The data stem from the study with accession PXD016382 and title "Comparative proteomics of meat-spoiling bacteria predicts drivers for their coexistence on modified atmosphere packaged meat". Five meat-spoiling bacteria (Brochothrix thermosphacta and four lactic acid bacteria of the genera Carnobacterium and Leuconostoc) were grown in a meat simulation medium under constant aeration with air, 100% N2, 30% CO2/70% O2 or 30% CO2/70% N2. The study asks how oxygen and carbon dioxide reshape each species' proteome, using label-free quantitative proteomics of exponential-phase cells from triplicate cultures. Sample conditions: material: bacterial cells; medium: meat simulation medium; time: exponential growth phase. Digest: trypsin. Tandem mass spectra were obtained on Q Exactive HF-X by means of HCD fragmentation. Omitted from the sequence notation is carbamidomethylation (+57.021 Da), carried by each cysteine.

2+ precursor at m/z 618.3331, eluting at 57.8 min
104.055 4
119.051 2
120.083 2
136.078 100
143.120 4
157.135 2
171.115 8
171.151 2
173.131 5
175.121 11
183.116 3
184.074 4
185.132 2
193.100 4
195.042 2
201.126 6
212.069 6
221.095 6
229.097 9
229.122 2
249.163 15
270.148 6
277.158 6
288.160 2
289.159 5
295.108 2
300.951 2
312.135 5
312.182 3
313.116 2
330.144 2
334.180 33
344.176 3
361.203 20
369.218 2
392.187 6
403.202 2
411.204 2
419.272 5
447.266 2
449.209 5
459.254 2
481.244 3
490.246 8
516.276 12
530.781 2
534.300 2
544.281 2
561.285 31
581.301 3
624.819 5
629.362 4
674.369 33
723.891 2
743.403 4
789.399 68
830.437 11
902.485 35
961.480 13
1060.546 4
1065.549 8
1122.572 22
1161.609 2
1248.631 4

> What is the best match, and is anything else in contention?
LGYLDIAEWR 99%

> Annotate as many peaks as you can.
immonium Y at 136.078, y6 at 789.399, y7 at 902.485, y5 at 674.369, b3 at 334.180, y4 at 561.285, y9 at 1122.572, y2 at 361.203, internal YL-CO at 249.163, y1 at 175.121, y3 at 490.246, b2 at 171.115, y8 at 1065.549, internal YLD at 392.187, internal YL at 277.158, internal LD-CO at 201.126, internal GY at 221.095, internal GYLD at 449.209, a4 at 419.272, internal GY-CO at 193.100, a2 at 143.120, y2-NH3 at 344.176, b5-H2O at 544.281, internal LD at 229.122, internal IA-CO at 157.135, b4 at 447.266, internal IA at 185.132

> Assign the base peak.
m/z 136.078 is due to immonium Y, that is, the immonium ion of tyrosine.